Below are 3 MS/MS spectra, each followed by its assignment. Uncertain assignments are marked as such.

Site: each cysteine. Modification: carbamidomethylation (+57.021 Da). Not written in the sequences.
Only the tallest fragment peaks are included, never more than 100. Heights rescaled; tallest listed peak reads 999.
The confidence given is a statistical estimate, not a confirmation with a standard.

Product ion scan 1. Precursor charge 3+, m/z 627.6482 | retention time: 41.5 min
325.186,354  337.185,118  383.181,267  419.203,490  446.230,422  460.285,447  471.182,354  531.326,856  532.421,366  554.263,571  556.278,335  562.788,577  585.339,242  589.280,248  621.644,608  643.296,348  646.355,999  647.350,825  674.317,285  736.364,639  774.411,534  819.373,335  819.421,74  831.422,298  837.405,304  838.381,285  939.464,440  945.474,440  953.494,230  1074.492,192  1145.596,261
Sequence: KETTEFTVNGQDALATR, 0.99
Chemical formula: C79H129N23O30
Intensity explained: 55%
Cleavages seen: 9 of 16
Termini: one end was not made by the enzyme
Fragment ions:
419.203  b7 2+
460.285  y4
531.326  y5
554.263  b10 2+
589.280  b5
621.644  precursor-H2O 3+
646.355  y6
736.364  b6
774.411  y7
819.373  b7-H2O
831.422  y8
837.405  b7
945.474  y9
1145.596  y11

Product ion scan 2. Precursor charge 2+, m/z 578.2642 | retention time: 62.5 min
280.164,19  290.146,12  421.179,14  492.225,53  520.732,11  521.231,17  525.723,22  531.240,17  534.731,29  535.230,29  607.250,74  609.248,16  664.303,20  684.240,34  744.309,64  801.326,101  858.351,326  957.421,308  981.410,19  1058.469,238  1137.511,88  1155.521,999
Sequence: PTVGGHDAMDR, 0.99
Chemical formula: C46H74N16O17S
Intensity explained: 89%
Cleavages seen: 9 of 10
Termini: one end was not made by the enzyme
Fragment ions:
280.164  b3-H2O
290.146  y2
492.225  y4
520.732  y10-H2O 2+
607.250  y5
664.303  b7
744.309  y6
801.326  y7
858.351  y8
957.421  y9
981.410  b10
1058.469  y10
1155.521  precursor

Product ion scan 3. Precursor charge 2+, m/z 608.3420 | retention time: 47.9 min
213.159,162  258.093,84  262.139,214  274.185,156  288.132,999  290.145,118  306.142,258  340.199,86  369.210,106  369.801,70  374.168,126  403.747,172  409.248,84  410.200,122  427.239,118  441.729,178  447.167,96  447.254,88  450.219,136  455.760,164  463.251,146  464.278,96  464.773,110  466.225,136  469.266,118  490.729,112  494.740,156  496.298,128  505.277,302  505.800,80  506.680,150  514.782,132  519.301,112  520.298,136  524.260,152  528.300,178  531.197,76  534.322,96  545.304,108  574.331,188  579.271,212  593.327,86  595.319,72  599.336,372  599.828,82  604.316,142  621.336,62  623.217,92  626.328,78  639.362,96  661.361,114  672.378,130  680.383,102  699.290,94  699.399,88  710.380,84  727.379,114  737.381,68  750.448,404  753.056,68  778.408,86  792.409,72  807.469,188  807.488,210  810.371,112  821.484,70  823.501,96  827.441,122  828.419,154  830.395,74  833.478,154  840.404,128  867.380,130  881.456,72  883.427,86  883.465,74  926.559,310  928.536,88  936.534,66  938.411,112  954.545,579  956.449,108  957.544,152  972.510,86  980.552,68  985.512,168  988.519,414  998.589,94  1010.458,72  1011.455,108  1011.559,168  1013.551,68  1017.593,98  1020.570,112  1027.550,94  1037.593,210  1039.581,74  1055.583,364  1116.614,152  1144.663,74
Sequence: VKPNPTLGFTAA, 0.50 or VKPNPTIGFTAA, 0.50
Fragment ions, taking the likeliest candidate:
262.139  y3
288.132  internal GFT-H2O
306.142  internal GFT
340.199  internal KPN
369.210  internal PTLG
410.200  internal PNPT
466.225  y5
469.266  b9-NH3 2+
519.301  b5-NH3
528.300  b10 2+
599.336  precursor-H2O 2+
599.828  precursor-NH3 2+
750.448  b7
807.469  b8
936.534  b9-H2O
954.545  b9
988.519  y10
1037.593  b10-H2O
1055.583  b10
1116.614  y11

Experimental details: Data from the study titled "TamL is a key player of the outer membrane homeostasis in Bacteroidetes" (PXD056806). The sample analysed here came from Flavobacterium johnsoniae. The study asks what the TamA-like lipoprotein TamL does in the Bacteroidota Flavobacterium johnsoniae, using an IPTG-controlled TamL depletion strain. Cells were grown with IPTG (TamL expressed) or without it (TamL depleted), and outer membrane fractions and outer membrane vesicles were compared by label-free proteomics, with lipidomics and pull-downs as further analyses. Sample conditions: medium: CYE medium. Proteolysis: trypsin. The experiment used timsTOF Pro as its mass spectrometer.